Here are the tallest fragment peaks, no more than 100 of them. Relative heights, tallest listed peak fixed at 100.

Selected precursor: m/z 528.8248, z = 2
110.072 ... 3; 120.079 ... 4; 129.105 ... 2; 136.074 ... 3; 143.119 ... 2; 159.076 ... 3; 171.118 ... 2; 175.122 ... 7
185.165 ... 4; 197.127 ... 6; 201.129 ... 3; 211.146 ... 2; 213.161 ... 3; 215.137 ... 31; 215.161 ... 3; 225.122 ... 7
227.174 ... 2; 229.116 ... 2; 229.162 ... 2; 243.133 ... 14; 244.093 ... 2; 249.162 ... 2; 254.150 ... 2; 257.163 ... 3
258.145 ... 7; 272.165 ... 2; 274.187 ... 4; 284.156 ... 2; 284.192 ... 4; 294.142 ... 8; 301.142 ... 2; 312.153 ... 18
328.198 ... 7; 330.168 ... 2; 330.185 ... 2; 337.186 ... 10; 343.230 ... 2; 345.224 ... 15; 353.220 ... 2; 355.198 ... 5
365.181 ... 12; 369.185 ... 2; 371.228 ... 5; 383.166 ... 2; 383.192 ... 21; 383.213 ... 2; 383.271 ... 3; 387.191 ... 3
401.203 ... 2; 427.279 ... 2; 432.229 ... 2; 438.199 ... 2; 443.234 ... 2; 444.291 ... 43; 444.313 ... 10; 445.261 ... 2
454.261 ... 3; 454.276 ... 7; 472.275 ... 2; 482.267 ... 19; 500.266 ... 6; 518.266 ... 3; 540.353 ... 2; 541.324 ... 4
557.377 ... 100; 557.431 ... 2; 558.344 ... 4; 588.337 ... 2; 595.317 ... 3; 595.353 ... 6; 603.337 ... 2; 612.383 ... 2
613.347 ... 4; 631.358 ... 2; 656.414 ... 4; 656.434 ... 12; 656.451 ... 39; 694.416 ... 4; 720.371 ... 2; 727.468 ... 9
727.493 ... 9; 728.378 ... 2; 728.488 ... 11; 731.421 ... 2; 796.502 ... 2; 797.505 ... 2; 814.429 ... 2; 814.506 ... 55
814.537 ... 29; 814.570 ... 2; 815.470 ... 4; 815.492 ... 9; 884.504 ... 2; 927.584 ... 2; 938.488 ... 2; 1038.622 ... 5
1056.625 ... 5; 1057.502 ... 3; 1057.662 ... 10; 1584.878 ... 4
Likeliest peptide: ELSAVIVAVR (secure, 99%)
Modified residues: none
Molecular formula: C47H85N13O14
Theoretical neutral mass: 1055.6339 Da
Explained intensity: 62%
Backbone bonds with an ion: 9 of 9
Observed mass: 1055.635 Da
Residues the ladder does not order: none
Matched peaks: 557.377 (y5), 814.506 (y8), 444.291 (y4), 656.451 (y6), 215.137 (a2), 383.192 (b4-18), 482.267 (b5-18), 312.153 (b3-18), 345.224 (y3), 243.133 (b2), 727.493 (y7), 175.122 (y1), 225.122 (b2-18), 328.198 (y3-17), 258.145 (SAV internal), 595.353 (b6-18), 500.266 (b5), 371.228 (LSAV internal), 694.416 (b7-18), 274.187 (y2), 613.347 (b6), 185.165 (VI-28 internal), 213.161 (VI internal), 257.163 (y2-17), 159.076 (SA internal), 472.275 (a5), 927.584 (y9), 401.203 (b4), 330.168 (b3), 540.353 (y5-17), 796.502 (y8-18)

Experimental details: Sample from Schistosoma haematobium. The sample: strain: Egyptian strain. Digest: trypsin. Mass spectrometer: TripleTOF 5600.